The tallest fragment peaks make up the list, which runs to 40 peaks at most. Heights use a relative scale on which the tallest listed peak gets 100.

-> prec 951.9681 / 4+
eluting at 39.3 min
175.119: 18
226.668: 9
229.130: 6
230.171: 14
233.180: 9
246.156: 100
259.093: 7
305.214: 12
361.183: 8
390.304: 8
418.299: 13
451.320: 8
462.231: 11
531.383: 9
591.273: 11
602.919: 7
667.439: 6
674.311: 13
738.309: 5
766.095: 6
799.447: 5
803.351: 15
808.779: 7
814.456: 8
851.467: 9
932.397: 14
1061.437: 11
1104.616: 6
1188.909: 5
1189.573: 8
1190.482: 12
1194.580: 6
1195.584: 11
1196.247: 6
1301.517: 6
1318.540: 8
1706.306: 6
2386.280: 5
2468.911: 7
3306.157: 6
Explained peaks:
175.119  y1
246.156  y2
361.183  y3
462.231  y4
591.273  y5
738.309  y6
418.299  b1
531.383  b2
602.919  b5 2+
667.439  b6 2+
1104.616  b13 2+
229.130  y2-NH3
674.311  y6-CH4SO
803.351  y7-CH4SO
932.397  y8-CH4SO
1061.437  y9-CH4SO
1190.482  y10-CH4SO
1318.540  y11-CH4SO
390.304  a1
259.093  EE internal
305.214  whole tag
Interpretation: (tmtpro)-ILQLK(tmtpro)ESRQEEMNSQQEEEEM(ox)ETDAR - 90%
PTMs: a TMTpro tag on the N-terminus, a TMTpro tag on K5 and oxidation on M21
Formula: C143[13C]14H260N40[15N]4O60S2
Theoretical neutral mass: 3803.8439 Da
Precursor mass error: -0.2 ppm
Backbone bonds with an ion: 11 of 25
Organism: Homo sapiens
Measured neutral mass: 3803.843 Da

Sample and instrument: Material from Homo sapiens was analysed. Proteins were subjected to digestion with trypsin. The instrument in this experiment was Orbitrap Exploris 480; ions were fragmented by HCD.